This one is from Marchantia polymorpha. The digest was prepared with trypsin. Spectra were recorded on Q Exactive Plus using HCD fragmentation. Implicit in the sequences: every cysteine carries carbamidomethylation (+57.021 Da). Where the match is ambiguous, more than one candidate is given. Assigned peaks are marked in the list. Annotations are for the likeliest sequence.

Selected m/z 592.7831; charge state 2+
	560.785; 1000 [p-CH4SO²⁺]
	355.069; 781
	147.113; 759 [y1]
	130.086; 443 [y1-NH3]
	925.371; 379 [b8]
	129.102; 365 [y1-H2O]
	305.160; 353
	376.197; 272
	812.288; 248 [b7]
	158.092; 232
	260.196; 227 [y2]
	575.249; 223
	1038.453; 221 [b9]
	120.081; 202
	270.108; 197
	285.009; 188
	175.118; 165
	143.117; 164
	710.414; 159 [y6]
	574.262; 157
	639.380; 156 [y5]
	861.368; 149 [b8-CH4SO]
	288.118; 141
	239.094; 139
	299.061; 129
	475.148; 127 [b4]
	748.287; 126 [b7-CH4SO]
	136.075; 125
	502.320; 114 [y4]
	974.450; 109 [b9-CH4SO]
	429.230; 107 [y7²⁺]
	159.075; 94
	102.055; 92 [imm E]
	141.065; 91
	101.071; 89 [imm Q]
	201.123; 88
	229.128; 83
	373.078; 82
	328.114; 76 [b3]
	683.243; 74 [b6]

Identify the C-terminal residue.
K, that is, lysine.

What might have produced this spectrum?
1) (-17.03)-QTDM(+15.99)AHELIK [99%]

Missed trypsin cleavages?
Zero missed sites.

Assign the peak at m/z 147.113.
The ion observed at m/z 147.113 is y1. It represents the last residue (K), charge 1+.